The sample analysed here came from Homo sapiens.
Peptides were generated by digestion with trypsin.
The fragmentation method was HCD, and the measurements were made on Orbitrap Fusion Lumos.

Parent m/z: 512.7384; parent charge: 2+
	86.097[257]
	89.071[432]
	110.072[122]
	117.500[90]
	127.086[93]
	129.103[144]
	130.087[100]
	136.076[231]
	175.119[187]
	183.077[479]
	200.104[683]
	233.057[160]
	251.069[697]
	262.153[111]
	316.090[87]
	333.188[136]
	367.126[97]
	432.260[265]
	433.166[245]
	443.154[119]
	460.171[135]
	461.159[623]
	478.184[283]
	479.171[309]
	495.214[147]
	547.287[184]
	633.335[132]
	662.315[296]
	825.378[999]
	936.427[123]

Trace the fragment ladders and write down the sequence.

Converting the precursor at m/z 512.7384 (2+) to neutral mass gives 1023.462 Da.

y series, read from the C-terminus, beginning at water plus a proton (19.018):
y1 175.119: +156.101 = R
y2 262.153: +87.034 = S
y3 333.188: +71.035 = A
y4 432.260: +99.072 = V
y5 547.287: +115.027 = D
y6 662.315: +115.028 = D
y7 825.378: +163.063 = Y
From the last y ion to the intact peptide (MH+): 199.09 = possibly A + Q (order not shown)

Sequence with mass gaps: [gap 199.09]YDDVASR.

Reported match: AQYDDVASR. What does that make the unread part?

199.09 Da is AQ, whose residues add up to 199.096.
Its calculated mass is 1023.462 Da, and the precursor gives 1023.462.

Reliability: 0.99
Ions assigned:
175.119  y1
262.153  y2
333.188  y3
432.260  y4
547.287  y5
662.315  y6
825.378  y7
200.104  b2
183.077  b2-NH3
136.076  Imm-Y